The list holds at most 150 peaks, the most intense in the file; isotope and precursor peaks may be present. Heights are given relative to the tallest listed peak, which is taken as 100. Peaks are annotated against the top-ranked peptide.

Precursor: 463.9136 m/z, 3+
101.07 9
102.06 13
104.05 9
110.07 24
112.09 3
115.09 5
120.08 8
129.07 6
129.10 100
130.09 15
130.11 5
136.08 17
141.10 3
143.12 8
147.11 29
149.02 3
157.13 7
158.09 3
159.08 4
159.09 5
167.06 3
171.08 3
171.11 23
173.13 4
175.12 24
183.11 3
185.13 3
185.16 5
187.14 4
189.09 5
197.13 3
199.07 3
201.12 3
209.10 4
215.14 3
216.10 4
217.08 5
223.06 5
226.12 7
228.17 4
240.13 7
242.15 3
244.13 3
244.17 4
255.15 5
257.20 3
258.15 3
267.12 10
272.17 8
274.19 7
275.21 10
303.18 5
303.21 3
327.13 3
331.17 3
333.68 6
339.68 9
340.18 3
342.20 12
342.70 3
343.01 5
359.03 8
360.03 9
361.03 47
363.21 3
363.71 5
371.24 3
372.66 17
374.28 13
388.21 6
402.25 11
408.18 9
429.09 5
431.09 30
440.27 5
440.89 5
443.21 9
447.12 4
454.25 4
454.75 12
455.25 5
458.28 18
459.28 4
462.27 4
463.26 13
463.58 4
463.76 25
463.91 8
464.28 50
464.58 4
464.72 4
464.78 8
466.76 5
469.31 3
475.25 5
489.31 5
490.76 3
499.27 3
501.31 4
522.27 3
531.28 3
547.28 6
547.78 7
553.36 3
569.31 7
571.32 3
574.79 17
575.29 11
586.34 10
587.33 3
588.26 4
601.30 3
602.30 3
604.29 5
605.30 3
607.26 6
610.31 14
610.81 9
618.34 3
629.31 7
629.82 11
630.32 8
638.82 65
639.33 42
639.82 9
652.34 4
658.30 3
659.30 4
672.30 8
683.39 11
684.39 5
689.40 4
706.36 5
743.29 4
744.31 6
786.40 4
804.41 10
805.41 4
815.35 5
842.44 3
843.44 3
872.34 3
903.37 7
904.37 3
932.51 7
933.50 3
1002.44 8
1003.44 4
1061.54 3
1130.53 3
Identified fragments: 147.11 (y1 +K) | 275.21 (y2 +K) | 374.28 (y3 +V) | 489.31 (y4 +D) | 804.41 (y7 +DAE) | 932.51 (y8 +K) | 466.76 (y8(2+)) | 531.28 (y9(2+) +E) | 574.79 (y10(2+) +S) | 610.31 (y11(2+) +A) | 638.82 (y12(2+) +G) | 171.11 (b2 +LG) | 242.15 (b3 +A) | 129.10 (y1-18) | 130.09 (y1-17) | 257.20 (y2-18) | 786.40 (y7-18) | 522.27 (y9-18(2+)) | 601.30 (y11-18(2+)) | 629.82 (y12-18(2+)) | 143.12 (a2) | 463.91 (precursor(3+)) | 216.10 (int(GAS)) | 102.06 (E immonium) | 130.11 (y1-18+i) | 575.29 (y10(2+)+i) | 610.81 (y11(2+)+i) | 630.32 (y12-18(2+)+i) | 639.33 (y12(2+)+i) | 639.82 (y12(2+)+2i) | 805.41 (y7+i)
Best match: LGASEKDAEDVKK (firm)
Modifications: none; Molecular formula: C58H100N16O23; Theoretical neutral mass: 1388.7147 Da; Mass error: +3.1 ppm; Organism: Homo sapiens

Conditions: The study covers Homo sapiens and Mus musculus. The peptides result from digestion with trypsin. The spectra were recorded on Q Exactive.